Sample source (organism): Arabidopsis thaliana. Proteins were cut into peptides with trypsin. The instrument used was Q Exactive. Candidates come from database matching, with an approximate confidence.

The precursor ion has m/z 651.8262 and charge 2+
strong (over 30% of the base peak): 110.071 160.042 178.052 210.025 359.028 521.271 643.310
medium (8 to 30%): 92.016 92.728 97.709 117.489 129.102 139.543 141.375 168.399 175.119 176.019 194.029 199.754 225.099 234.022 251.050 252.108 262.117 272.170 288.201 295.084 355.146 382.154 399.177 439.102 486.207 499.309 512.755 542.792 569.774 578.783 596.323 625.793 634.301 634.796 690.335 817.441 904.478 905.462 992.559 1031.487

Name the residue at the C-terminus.
Arginine [R].

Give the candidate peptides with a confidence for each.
{"FNHSFGNARPR": 0.99}

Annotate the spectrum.
110.071  imm H
175.119  y1
262.117  b2
272.170  y2
382.154  b3-NH3
399.177  b3
486.207  b4
499.309  y4
512.755  y9-NH3 2+
521.271  y9 2+
569.774  y10-NH3 2+
596.323  y5-NH3
643.310  parent-NH3 2+
817.441  y7
904.478  y8
1031.487  b9

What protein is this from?
Small ribosomal subunit protein bTHXc (RPS31, O80439), residues 68 to 78; it is shared, with other genes numbering 2.

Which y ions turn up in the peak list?
y1, y2, y4, y7, y8 and y9.

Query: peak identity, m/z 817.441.
The signal at m/z 817.441 corresponds to y7, namely the last 7 residues (FGNARPR), charge 1+.

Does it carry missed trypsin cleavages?
None present.